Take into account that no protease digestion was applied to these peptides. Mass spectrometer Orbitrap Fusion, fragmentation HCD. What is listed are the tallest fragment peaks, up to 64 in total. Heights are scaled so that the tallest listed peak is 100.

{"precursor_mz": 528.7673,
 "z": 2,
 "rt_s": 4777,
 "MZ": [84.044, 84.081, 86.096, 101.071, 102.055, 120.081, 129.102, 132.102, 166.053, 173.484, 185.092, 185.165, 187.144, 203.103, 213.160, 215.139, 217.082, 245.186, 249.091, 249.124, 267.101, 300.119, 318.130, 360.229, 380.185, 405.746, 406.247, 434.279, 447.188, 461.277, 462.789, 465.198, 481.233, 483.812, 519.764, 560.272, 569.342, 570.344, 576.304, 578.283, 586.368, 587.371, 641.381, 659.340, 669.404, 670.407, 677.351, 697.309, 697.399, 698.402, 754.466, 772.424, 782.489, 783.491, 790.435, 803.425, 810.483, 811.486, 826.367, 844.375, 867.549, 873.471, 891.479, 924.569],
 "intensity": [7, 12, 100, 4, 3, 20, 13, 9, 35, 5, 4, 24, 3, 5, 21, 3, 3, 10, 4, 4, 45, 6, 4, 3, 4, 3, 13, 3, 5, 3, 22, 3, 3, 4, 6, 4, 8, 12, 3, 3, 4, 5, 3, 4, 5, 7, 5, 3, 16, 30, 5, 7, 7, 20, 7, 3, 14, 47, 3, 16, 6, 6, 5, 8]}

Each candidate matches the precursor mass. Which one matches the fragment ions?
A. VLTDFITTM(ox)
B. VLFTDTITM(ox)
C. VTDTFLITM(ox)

Final answer: B, VLFTDTITM(ox).

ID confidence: confident
Peak identities: 86.096: imm. L/I, 102.055: y1-CH4SO, 120.081: imm. F, 166.053: y1, 185.165: a2, 187.144: int. TI-CO, 203.103: y2-CH4SO, 213.160: b2, 215.139: int. TI, 217.082: int. TD, 249.091: y2-H2O, 249.124: int. FT, 267.101: y2, 300.119: int. TDT-H2O, 318.130: int. TDT, 360.229: b3, 380.185: y3, 461.277: b4, 465.198: int. FTDT, 481.233: y4, 519.764: prec-H2O 2+, 576.304: b5, 659.340: b6-H2O, 677.351: b6, 697.309: y6, 772.424: b7-H2O, 790.435: b7, 826.367: y7-H2O, 844.375: y7, 873.471: b8-H2O, 891.479: b8